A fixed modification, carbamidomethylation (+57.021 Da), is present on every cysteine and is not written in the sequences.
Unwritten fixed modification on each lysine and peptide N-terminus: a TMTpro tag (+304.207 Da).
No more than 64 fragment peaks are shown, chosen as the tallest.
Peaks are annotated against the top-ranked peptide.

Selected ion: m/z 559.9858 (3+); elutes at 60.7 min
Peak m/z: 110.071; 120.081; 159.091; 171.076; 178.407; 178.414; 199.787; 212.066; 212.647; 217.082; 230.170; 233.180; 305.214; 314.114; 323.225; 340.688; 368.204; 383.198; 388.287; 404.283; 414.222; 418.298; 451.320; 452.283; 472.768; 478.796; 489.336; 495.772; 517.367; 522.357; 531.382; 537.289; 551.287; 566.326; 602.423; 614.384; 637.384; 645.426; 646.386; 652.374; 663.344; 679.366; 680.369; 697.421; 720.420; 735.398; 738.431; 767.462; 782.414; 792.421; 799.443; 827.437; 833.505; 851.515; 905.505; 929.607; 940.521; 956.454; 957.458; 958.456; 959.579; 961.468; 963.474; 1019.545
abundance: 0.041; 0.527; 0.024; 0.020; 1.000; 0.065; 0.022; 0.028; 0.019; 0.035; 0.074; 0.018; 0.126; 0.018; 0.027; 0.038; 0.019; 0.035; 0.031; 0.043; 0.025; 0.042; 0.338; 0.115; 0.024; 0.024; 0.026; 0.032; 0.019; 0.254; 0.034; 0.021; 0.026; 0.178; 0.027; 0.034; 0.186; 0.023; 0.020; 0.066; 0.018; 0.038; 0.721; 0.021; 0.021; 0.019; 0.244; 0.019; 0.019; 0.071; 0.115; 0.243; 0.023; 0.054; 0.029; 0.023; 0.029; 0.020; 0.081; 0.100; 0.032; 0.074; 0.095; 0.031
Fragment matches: 451.320 y1 +K, 522.357 y2 +A, 637.384 y3 +D, 738.431 y4 +T, 851.515 y5 +L, 452.283 b1 +F, 566.326 b2 +N, 680.369 b3 +N, 827.437 b4 +F, 940.521 b5 +L, 720.420 y4-H2O, 833.505 y5-H2O, 663.344 b3-NH3, 652.374 a3, 799.443 a4, 217.082 internal-TD, 120.081 F immonium, 305.214 cleaved tag
Best candidate: FNNFLTDAK [0.99]
Modified residues: only the fixed ones | Chemical formula: C65[13C]14H122N14[15N]4O21 | Calculated monoisotopic mass: 1676.9383 Da | Precursor mass error: -1.6 ppm | Intensity explained: 56% | Backbone bonds with an ion: 8 of 8 | Species: Homo sapiens | Peptide ends: one end was not made by the enzyme

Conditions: The sample material stems from Homo sapiens. The proteins had been digested by trypsin. MS2 spectra: HCD, acquired on Orbitrap Fusion Lumos.